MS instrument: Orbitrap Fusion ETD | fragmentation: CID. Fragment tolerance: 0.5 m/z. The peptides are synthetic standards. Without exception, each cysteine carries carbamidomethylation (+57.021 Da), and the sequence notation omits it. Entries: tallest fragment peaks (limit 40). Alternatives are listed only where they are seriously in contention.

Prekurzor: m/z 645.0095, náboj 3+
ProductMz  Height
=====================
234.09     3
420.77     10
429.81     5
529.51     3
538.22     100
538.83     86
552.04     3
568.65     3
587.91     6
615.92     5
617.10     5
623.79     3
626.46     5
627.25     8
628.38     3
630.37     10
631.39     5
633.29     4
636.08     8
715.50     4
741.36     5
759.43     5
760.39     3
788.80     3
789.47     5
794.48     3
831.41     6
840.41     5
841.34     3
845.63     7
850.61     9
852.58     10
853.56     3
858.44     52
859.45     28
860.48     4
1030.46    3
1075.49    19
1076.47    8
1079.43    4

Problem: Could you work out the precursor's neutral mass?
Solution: 1932.007 Da, from (m/z − 1.00728) × 3.

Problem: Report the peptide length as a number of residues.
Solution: 18 residues.

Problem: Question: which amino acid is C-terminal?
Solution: Lysine (K).

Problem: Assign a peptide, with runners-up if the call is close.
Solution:
1) DLKFPASVPM[+15.9949]GAQDLISK, probability 99%

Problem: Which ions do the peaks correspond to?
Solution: 234.09 is y2+; 420.77 is b8-H2O++; 429.81 is b8++; 538.22 is y10++; 552.04 is b10++; 587.91 is y11++; 615.92 is b12++; 715.50 is y14++; 741.36 is b7-H2O+; 759.43 is b7+; 760.39 is b7+ M+1; 788.80 is y15++; 831.41 is y8+; 840.41 is b8-H2O+; 841.34 is b8-H2O+ M+1; 850.61 is b16++; 852.58 is y16++; 858.44 is b8+; 859.45 is b8+ M+1; 1075.49 is y10+; 1076.47 is y10+ M+1